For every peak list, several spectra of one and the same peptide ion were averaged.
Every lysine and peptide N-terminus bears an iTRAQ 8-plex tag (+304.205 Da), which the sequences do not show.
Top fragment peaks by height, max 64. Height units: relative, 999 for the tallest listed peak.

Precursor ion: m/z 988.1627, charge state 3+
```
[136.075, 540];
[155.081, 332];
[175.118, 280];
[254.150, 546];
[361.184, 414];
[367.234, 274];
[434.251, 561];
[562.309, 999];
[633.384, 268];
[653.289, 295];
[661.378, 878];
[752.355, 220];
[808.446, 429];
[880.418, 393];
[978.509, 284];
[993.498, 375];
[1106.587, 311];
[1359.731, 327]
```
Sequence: EQVFSTYSDNQPGVLIQVYEGER (prob. 99%)
Calculated mass: 2961.4663 Da | Explained intensity: 100% | Order taken from the database: S5-Q11, P12-V14, Y19-E20, G21-E22
Interpreted peaks:
```
[136.075, 540] (Y immonium);
[155.081, 332] (internal PG);
[175.118, 280] (y1);
[254.150, 546] (internal PGV);
[361.184, 414] (y3);
[367.234, 274] (internal PGVL);
[434.251, 561] (b1);
[562.309, 999] (b2);
[633.384, 268] (a3);
[653.289, 295] (y5);
[661.378, 878] (b3);
[752.355, 220] (y6);
[808.446, 429] (b4);
[880.418, 393] (y7);
[978.509, 284] (b6-H2O);
[993.498, 375] (y8);
[1106.587, 311] (y9);
[1359.731, 327] (y12)
```

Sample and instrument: Sample origin: Arabidopsis thaliana. Fragmentation by HCD.